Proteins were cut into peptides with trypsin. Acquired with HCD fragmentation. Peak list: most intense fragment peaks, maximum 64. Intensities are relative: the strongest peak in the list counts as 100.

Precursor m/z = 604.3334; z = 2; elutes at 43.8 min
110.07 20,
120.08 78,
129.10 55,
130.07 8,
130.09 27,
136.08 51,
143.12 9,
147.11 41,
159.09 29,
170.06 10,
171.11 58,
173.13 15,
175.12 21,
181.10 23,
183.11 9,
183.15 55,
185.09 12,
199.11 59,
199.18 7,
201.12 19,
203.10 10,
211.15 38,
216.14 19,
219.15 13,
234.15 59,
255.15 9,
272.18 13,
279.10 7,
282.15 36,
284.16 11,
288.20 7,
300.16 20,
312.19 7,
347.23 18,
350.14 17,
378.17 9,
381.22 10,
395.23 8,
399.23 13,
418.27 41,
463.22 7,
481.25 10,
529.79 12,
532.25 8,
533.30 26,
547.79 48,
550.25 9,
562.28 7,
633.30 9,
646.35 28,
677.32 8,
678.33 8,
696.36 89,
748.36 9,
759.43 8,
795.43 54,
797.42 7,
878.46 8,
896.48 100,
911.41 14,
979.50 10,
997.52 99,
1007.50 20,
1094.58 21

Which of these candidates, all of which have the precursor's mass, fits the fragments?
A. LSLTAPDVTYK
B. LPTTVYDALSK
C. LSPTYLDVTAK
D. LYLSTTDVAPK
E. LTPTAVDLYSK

Candidate B, LPTTVYDALSK. Match counts for b and y ions: 4 for A, 13 for B, 8 for C, 3 for D and 7 for E.

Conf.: 0.99
Ion assignments: 147.11 y1 | 234.15 y2 | 347.23 y3 | 418.27 y4 | 533.30 y5 | 696.36 y6 | 795.43 y7 | 896.48 y8 | 997.52 y9 | 1094.58 y10 | 547.79 y10 2+ | 211.15 b2 | 312.19 b3 | 129.10 y1-H2O | 130.09 y1-NH3 | 216.14 y2-H2O | 878.46 y8-H2O | 395.23 b4-H2O | 183.15 a2 | 171.11 PT-CO internal | 173.13 TV-CO internal | 181.10 PT-H2O internal | 183.11 TV-H2O internal | 185.09 TT-H2O internal | 199.11 PT internal | 201.12 TV internal | 203.10 TT internal | 279.10 YD internal | 282.15 PTT-H2O internal | 300.16 PTT internal | 350.14 YDA internal | 378.17 VYD internal | 399.23 PTTV internal | 463.22 YDAL internal | 677.32 PTTVYD internal | 136.08 imm(Y)